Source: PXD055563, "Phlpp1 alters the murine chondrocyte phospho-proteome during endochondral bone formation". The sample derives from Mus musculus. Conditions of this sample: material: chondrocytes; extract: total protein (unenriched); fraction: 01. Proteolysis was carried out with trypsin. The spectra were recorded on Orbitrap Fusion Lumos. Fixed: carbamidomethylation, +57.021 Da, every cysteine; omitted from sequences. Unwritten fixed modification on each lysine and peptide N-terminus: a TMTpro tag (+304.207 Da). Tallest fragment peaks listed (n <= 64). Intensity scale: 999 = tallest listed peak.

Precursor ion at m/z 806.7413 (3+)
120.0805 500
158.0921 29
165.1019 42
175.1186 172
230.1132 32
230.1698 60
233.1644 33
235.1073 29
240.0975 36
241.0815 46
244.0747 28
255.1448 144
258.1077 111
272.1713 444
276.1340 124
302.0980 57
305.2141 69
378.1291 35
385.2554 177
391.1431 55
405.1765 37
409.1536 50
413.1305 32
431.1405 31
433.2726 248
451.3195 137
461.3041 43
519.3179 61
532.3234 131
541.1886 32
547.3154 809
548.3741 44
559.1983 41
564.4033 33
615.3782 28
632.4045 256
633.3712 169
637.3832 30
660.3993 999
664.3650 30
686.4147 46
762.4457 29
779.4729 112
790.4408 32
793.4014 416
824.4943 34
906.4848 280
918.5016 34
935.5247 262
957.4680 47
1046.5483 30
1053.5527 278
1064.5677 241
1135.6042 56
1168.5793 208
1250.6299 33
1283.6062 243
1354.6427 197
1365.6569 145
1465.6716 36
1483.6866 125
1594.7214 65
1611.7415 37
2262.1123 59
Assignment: QNLFQEADDFLCTFLPR
How sure: almost certain, 99%
PTMs: only the fixed ones
Chemical formula: C103[13C]7H165N25[15N]2O32S
Calculated mass: 2417.2010 Da
Mass error: +0.4 ppm
Cleavages seen: 16 of 16
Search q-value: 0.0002
Protein: Proteasome activator complex subunit 2 (Psme2, P97372)
Neutral mass: 2417.202 Da
Residues whose order the peaks leave open: none
Assignments: y1 +R (175.12), y2 +P (272.17), y3 +L (385.26), y4 +F (532.32), y5 +T (633.37), y6 +C (793.40), y7 +L (906.48), y8 +F (1053.55), y9 +D (1168.58), y10 +D (1283.61), y11 +A (1354.64), y12 +E (1483.69), y13 +Q (1611.74), b1 +Q (433.27), b2 +N (547.32), b3 +L (660.40), b5 +FQ (935.52), b6 +E (1064.57), b7 +A (1135.60), b8 +D (1250.63), b9 +D (1365.66), y1-NH3 (158.09), y2-NH3 (255.14), y12-H2O (1465.67), y13-NH3 (1594.72), b4-NH3 (790.44), b5-NH3 (918.50), b6-H2O (1046.55), a2 (519.32), a3 (632.40), int QE-CO (230.11), int QE-H2O (240.10), int QE (258.11), int FQ (276.13), int ADD (302.10), int DDF (378.13), int CTF-H2O (391.14), int FQE (405.18), int CTF (409.15), int EADD (431.14), Imm-F (120.08), tag ion (305.21)